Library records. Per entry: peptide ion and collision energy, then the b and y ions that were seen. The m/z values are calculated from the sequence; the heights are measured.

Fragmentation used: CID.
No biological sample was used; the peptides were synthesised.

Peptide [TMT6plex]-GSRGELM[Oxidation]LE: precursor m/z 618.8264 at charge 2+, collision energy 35
358.698 1 b5++
488.758 4 b7++
545.300 3 b8++
587.346 100 b4

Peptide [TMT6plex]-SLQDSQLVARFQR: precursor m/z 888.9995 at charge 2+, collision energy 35
317.202 3 b1
430.286 4 b2
450.246 5 y3
509.301 1 y8++
552.817 13 y9++
558.345 10 b3
606.347 1 y4
664.380 3 b10++
673.372 100 b4
674.360 21 y11++
677.384 2 y5
730.902 3 y12++
737.914 3 b11++
760.404 5 b5
776.453 2 y6
801.944 15 b12++
1001.547 6 b7
1017.595 1 y8
1100.615 7 b8
1104.627 65 y9
1171.652 3 b9
1219.654 2 y10
1327.753 3 b10
1602.880 10 b12

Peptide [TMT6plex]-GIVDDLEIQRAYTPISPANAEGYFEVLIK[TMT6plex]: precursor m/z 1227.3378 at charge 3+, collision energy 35
376.276 17 y1
400.276 2 b2
489.360 14 y2
499.344 8 b3
602.444 14 y3
614.371 30 b4
663.879 1 y9++
684.888 4 b10++
699.398 3 y10++
701.512 12 y4
720.406 5 b11++
729.398 41 b5
756.419 2 y11++
801.938 17 b12++
830.555 20 y5
840.464 5 y13++
842.482 8 b6
852.462 25 b13++
883.980 5 y14++
900.988 8 b14++
940.522 3 y15++
957.530 31 b15++
971.525 18 b7
977.623 23 y6
989.048 18 y16++
1001.046 43 b16++
1039.572 19 y17++
1049.573 4 b17++
1084.609 17 b8
1121.104 25 y18++
1140.687 13 y7
1142.113 22 b19++
1156.622 8 y19++
1177.631 19 b20++
1197.708 55 y8
1212.667 15 b9
1234.673 8 y20++
1242.153 12 b21++
1270.663 19 b22++
1298.702 5 y21++
1326.751 19 y9
1352.195 15 b23++
1355.244 32 y22++
1368.768 8 b10
1397.788 14 y10
1419.766 13 y23++
1425.729 16 b24++
1439.806 6 b11
1476.308 100 y24++
1490.250 19 b25++
1511.831 13 y11
1533.821 60 y25++
1539.785 33 b26++
1582.868 10 y12
1591.335 6 y26++
1596.327 20 b27++
1602.869 19 b12
1640.869 19 y27++
1652.869 25 b28++
1679.921 29 y13
1697.411 6 y28++
1703.917 26 b13
1766.953 15 y14
1880.037 2 y15
1914.053 9 b15
1977.089 11 y16

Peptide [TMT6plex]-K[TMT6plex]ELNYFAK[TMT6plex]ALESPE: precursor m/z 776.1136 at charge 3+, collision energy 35
245.113 16 y2
332.145 9 y3
358.739 9 b2++
415.281 4 b3++
472.302 16 b4++
553.834 27 b5++
587.428 2 b1
627.368 22 b6++
645.309 2 y6
662.887 18 b7++
716.471 2 b2
749.393 2 y11++
829.555 4 b3
841.516 38 b8++
877.034 33 b9++
933.576 42 b10++
943.598 4 b4
998.098 100 b11++
1002.567 7 y7
1041.614 93 b12++
1073.604 9 y8
1106.661 7 b5
1220.672 4 y9

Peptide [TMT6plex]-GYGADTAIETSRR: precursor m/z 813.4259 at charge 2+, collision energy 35
287.192 2 b1
331.220 1 y2
418.252 1 y3
450.255 4 b2
467.259 3 y8++
507.276 4 b3
519.300 8 y4
524.773 1 y9++
578.314 6 b4
588.802 1 y11++
648.342 2 y5
670.334 3 y12++
693.341 100 b5
726.370 31 b12++
761.426 9 y6
794.388 8 b6
832.464 2 y7
865.425 7 b7
933.511 55 y8
978.509 7 b8
1048.538 1 y9
1107.552 20 b9
1176.597 2 y11
1208.600 2 b10
1295.632 2 b11
1451.733 41 b12

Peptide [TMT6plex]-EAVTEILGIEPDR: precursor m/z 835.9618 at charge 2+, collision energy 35
343.677 1 y6++
359.213 49 b1
387.199 65 y3
430.250 58 b2
516.241 16 y4
529.318 52 b3
629.325 9 y5
630.366 27 b4
686.347 53 y6
759.409 100 b5
799.431 41 y7
872.493 79 b6
912.515 61 y8
985.577 68 b7
1041.557 27 y9
1042.598 70 b8
1142.605 81 y10
1155.682 47 b9
1241.674 36 y11
1284.725 74 b10
1312.711 58 y12
1496.805 32 b12

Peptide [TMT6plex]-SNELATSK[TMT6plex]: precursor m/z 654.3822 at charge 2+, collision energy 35
317.202 14 b1
318.200 2 y4++
376.276 57 y1
431.245 19 b2
439.263 2 y6++
463.308 36 y2
496.285 7 y7++
560.288 100 b3
564.355 71 y3
635.393 85 y4
673.372 56 b4
744.409 51 b5
748.477 82 y5
845.457 30 b6
877.519 20 y6
932.489 17 b7
991.562 21 y7

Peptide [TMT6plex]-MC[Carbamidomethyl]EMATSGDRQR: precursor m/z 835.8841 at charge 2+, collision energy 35
303.178 12 y2
361.211 6 b1
459.279 45 y3
511.246 2 y9++
521.241 6 b2
575.767 2 y10++
631.327 2 y5
650.284 28 b3
655.782 5 y11++
684.799 14 b10++
718.359 6 y6
748.828 52 b11++
781.324 40 b4
819.407 12 y7
852.362 12 b5
890.444 3 y8
953.409 9 b6
1021.484 9 y9
1040.441 6 b7
1097.463 5 b8
1150.527 2 y10
1212.490 100 b9
1310.558 3 y11
1368.591 6 b10
1496.649 12 b11

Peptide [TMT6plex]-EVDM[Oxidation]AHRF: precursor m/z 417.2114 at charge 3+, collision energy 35
166.086 1 y1
230.127 4 y3++
265.645 2 y4++
322.187 4 y2
339.163 8 y5++
359.213 2 b1
396.677 100 y6++
458.281 1 b2
459.246 9 y3
464.723 3 b6++
530.283 9 y4
573.308 14 b3
677.319 1 y5
720.344 1 b4

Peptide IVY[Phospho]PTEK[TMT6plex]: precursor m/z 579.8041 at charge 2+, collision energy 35
213.160 8 b2
352.213 4 y4++
376.276 20 y1
456.189 88 b3
473.728 49 y5++
505.318 7 y2
523.262 12 y6++
553.242 19 b4
606.366 4 y3
654.290 1 b5
703.419 100 y4
783.332 7 b6
946.448 23 y5

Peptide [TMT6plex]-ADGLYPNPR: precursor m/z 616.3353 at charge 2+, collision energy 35
272.172 9 y2
301.207 8 b1
416.234 78 b2
466.235 7 y8++
473.256 5 b3
483.267 16 y4
586.340 22 b4
646.331 9 y5
749.403 52 b5
759.415 3 y6
816.436 100 y7
846.456 2 b6
931.463 17 y8
960.499 35 b7
1057.552 5 b8

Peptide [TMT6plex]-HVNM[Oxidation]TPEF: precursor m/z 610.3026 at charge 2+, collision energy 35
295.129 1 y2
364.192 3 b4++
367.229 3 b1
392.182 64 y3
414.715 7 b5++
463.242 4 b6++
466.298 11 b2
493.229 9 y4
527.763 71 b7++
580.340 8 b3
640.265 1 y5
727.376 13 b4
754.308 4 y6
828.424 100 b5
853.376 1 y7
1054.519 1 b7